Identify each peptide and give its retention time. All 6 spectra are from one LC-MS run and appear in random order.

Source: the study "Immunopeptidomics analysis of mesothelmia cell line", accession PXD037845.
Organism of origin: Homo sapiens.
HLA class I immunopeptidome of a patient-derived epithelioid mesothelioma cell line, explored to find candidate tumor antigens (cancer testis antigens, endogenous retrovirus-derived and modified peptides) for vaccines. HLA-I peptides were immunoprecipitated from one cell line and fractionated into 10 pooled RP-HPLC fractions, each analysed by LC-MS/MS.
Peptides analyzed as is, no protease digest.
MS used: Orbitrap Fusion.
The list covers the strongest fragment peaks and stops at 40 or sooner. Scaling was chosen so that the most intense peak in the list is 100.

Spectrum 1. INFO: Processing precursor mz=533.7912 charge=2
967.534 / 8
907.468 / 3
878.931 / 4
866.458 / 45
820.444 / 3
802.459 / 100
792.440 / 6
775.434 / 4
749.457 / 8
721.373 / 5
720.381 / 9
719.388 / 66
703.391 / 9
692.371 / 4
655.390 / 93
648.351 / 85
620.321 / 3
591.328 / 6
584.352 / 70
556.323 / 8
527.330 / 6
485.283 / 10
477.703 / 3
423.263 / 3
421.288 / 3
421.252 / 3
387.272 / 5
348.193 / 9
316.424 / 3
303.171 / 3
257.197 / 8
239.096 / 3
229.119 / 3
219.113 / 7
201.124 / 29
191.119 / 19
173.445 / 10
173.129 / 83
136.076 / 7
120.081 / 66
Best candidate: SLFAGGM[+15.9949]LRV 0.99
What each peak is:
120.081,Imm-F
173.129,a2
191.119,int(FA-CO)
201.124,b2
219.113,int(FA)
348.193,b3
387.272,y3
527.330,y5-CH4SO
584.352,y6-CH4SO
591.328,y5
648.351,y6
655.390,y7-CH4SO
719.388,y7
802.459,y8-CH4SO
866.458,y8
Retention time: 101.8 min

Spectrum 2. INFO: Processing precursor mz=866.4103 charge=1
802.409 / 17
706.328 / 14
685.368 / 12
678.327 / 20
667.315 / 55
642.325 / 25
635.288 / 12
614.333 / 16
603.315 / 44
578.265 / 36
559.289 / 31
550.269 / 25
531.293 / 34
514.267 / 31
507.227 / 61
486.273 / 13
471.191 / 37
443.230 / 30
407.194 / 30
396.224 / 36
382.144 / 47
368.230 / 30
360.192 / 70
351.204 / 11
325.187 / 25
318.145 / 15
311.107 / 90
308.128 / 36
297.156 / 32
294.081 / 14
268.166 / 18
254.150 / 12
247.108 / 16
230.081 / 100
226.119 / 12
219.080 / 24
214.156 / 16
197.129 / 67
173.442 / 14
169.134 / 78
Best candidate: AGAPVYM[+15.9949]AA 0.99
What each peak is:
297.156,b4
308.128,y3
368.230,a5
396.224,b5
407.194,y4-CH4SO
471.191,y4
531.293,a6
559.289,b6
603.315,y6-CH4SO
642.325,b7-CH4SO
667.315,y6
678.327,a7
706.328,b7
802.409,parent-CH4SO
Retention time: 36.3 min

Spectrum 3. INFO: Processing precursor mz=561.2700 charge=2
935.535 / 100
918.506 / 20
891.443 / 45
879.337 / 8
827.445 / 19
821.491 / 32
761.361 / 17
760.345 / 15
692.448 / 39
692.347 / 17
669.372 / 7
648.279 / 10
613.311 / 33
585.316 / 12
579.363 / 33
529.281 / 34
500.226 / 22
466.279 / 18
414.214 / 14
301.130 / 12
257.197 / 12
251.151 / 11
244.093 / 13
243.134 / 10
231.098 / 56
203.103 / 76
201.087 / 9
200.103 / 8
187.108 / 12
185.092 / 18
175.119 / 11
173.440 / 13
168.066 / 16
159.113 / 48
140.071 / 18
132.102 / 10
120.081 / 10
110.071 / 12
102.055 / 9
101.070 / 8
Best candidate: TEAQYHLM[+15.9949]L 0.99
What each peak is:
101.070,Imm-Q
102.055,Imm-E
110.071,Imm-H
132.102,y1
203.103,a2
231.098,b2
414.214,int(YHL)
500.226,int(AQYH)
529.281,y4
692.347,y5
827.445,y7-CH4SO
891.443,y7
Further peaks fit a co-eluting peptide: SVNELIYKR, charge 2, m/z 561.32; its peaks: y1 175.119, b2 187.108, y3 466.279, y4 579.363, y5 692.448, y6 821.491, y7 935.535
Retention time: 53.8 min

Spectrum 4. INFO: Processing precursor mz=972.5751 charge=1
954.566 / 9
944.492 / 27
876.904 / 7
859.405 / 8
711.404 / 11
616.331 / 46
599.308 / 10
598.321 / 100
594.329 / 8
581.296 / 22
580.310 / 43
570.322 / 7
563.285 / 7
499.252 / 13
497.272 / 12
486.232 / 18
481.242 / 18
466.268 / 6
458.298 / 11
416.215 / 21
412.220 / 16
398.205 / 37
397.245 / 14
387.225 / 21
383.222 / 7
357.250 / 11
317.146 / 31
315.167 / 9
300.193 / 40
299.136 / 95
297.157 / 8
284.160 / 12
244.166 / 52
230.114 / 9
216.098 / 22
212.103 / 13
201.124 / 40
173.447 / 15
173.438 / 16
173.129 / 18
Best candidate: SIVSQTIPK 0.99
What each peak is:
173.129,a2
201.124,b2
212.103,int(QT-H2O)
216.098,int(SQ)
230.114,int(QT)
244.166,y2
297.157,int(VSQ-H2O)
299.136,int(SQT-H2O)
300.193,b3
315.167,int(VSQ)
317.146,int(SQT)
357.250,y3
387.225,b4
416.215,int(VSQT)
458.298,y4
497.272,b5-H2O
598.321,b6-H2O
599.308,b6-NH3
616.331,b6
711.404,b7-H2O
954.566,parent-H2O
Retention time: 38.4 min

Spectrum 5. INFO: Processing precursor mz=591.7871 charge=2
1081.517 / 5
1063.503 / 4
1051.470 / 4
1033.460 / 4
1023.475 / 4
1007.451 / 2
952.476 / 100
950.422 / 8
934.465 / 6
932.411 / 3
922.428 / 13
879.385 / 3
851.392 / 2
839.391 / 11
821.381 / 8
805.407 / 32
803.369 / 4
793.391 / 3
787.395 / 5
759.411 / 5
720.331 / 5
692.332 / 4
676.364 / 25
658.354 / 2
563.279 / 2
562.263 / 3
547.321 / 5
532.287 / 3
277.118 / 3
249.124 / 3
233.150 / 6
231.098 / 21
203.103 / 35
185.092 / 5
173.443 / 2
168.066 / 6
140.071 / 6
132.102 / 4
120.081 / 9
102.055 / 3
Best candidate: TEFEERSATI 0.99
What each peak is:
102.055,Imm-E
120.081,Imm-F
132.102,y1
203.103,a2
231.098,b2
233.150,y2
249.124,int(EF-CO)
277.118,int(EF)
547.321,y5
562.263,int(FEER)
658.354,y6-H2O
676.364,y6
787.395,y7-H2O
805.407,y7
851.392,a7
879.385,b7
922.428,a8
932.411,b8-H2O
934.465,y8-H2O
950.422,b8
952.476,y8
1023.475,a9
1033.460,b9-H2O
1051.470,b9
1063.503,y9-H2O
1081.517,y9
Retention time: 39.0 min

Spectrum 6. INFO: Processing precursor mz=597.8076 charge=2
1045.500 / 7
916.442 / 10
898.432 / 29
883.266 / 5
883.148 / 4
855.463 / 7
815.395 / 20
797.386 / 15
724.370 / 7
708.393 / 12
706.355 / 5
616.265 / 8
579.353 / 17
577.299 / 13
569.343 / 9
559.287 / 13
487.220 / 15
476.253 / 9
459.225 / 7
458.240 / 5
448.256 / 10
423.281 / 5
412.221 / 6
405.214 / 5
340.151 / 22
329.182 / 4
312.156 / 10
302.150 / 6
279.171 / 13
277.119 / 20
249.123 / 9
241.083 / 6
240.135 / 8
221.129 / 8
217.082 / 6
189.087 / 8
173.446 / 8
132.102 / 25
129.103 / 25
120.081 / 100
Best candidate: [-17.0265]-QEVFEKATFI 0.99
What each peak is:
120.081,Imm-F
132.102,y1
221.129,int(TF-CO)
241.083,b2
249.123,int(TF)
277.119,int(FE)
279.171,y2
312.156,a3
329.182,int(EKA)
340.151,b3
405.214,int(FEK)
448.256,int(KATF)
459.225,a4
476.253,int(FEKA)
487.220,b4
579.353,y5
616.265,b5
708.393,y6
797.386,b7-H2O
815.395,b7
855.463,y7
898.432,b8-H2O
916.442,b8
1045.500,b9-H2O
Retention time: 89.8 min